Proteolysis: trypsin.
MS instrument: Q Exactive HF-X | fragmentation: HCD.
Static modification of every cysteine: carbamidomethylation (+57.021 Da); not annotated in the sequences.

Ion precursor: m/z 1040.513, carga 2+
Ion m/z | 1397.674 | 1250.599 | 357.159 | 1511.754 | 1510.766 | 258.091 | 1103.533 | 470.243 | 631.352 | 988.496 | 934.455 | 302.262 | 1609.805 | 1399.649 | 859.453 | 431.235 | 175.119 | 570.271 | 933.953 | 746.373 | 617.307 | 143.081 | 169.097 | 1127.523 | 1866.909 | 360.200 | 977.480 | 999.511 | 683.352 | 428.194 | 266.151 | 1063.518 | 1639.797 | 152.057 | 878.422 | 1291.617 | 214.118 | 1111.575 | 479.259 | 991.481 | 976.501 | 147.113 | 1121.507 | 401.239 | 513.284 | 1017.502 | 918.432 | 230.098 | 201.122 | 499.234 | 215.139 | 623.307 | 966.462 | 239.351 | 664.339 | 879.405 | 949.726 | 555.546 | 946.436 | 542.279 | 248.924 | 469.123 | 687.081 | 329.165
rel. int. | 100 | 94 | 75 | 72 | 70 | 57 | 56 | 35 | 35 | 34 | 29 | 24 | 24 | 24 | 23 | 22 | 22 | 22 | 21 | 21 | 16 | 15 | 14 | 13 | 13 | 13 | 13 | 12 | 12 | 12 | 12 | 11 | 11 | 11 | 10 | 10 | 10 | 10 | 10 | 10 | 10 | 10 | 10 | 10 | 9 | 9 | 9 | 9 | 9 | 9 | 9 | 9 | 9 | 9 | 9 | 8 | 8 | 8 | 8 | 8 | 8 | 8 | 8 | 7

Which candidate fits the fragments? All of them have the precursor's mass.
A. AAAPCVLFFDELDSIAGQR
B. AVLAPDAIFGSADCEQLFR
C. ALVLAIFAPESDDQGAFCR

Candidate A, AAAPCVLFFDELDSIAGQR. The counts of b and y ions that match are 19 for A, 1 for B and 1 for C.

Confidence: 99%
Assignments:
b(2)	143.081
int(AP)	169.097
y(1)	175.119
int(SI)	201.122
b(3)	214.118
int(PC-CO)	230.098
int(PC)	258.091
int(PCV)	357.159
y(3)	360.200
int(APCV)	428.194
y(4)	431.235
int(PCVL)	470.243
b(6)	570.271
int(PCVLF)	617.307
y(6)	631.352
b(7)	683.352
y(7)	746.373
y(8)	859.453
y(16)++	933.953
y(16)++ iso1	934.455
b(9)	977.480
y(9)	988.496
y(10)	1103.533
y(11)	1250.599
y(12)	1397.674
y(13)	1510.766
y(14)	1609.805
y(16)	1866.909